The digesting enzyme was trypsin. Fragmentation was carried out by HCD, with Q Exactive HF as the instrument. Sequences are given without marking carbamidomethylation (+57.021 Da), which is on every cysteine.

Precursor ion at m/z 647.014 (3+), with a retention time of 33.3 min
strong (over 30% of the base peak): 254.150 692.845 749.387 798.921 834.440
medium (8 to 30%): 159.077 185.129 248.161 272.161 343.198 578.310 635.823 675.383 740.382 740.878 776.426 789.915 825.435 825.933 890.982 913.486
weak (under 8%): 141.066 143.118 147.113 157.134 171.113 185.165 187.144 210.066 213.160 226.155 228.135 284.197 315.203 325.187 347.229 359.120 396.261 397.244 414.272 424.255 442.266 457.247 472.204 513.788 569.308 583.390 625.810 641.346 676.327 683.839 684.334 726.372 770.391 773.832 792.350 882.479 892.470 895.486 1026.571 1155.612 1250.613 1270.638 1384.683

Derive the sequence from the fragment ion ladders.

For precursor m/z 647.014 and charge 3+: neutral mass 1938.020 Da.

y-ion ladder, read starting at the C-terminus, from H2O plus a proton (19.018):
y1 147.113: +128.095 = K
y2 248.161: +101.048 = T
y3 347.229: +99.068 = V
y 675.383: +328.154 = residues not identified by this step
y 776.426: +101.043 = T
y 913.486: +137.060 = H
y 1026.571: +113.085 = L/I
y 1155.612: +129.041 = E
y 1270.638: +115.026 = D
y 1384.683: +114.045 = N
The last y ion falls 554.34 short of MH+, which corresponds to residues not identified by this step

Reading from the N-terminal end, the b series starts at a proton (1.007):
b2 159.077: +158.070 = possibly A + S, or G + T (order not shown)
b3 272.161: +113.084 = L/I
b4 343.198: +71.037 = A
b5 442.266: +99.068 = V

Between the cleavages of b 442.266 and y 1384.683, by the precursor mass: 113.09 = L/I

What the steps support is <158.070>LAVLNDELHT<328.154>VTK; they leave the rest open. Read L as L or I.

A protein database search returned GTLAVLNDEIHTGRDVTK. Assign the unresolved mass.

GT accounts for the 158.070 gap (calc. 158.069).
GRD accounts for the 328.154 gap (calc. 328.150).
Its calculated mass is 1938.017 Da, and the precursor gives 1938.020.

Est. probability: 99%
Peak labels: 147.113 = y1, 248.161 = y2, 347.229 = y3, 675.383 = y6, 776.426 = y7, 913.486 = y8, 457.247 = y8(2+), 1026.571 = y9, 513.788 = y9(2+), 1155.612 = y10, 578.310 = y10(2+), 1270.638 = y11, 635.823 = y11(2+), 1384.683 = y12, 692.845 = y12(2+), 749.387 = y13(2+), 798.921 = y14(2+), 834.440 = y15(2+), 890.982 = y16(2+), 159.077 = b2, 272.161 = b3, 343.198 = b4, 442.266 = b5, 569.308 = y10-H2O(2+), 683.839 = y12-H2O(2+), 684.334 = y12-NH3(2+), 740.382 = y13-H2O(2+), 740.878 = y13-NH3(2+), 789.915 = y14-H2O(2+), 825.435 = y15-H2O(2+), 825.933 = y15-NH3(2+), 141.066 = b2-H2O, 254.150 = b3-H2O, 325.187 = b4-H2O, 424.255 = b5-H2O, 315.203 = a4, 414.272 = a5, 143.118 = internal-AV-CO, 157.134 = internal-LA-CO, 171.113 = internal-AV, 185.129 = internal-LA, 185.165 = internal-VL-CO, 213.160 = internal-VL, 228.135 = internal-LN, 284.197 = internal-LAV, 359.120 = internal-NDE, 472.204 = internal-LNDE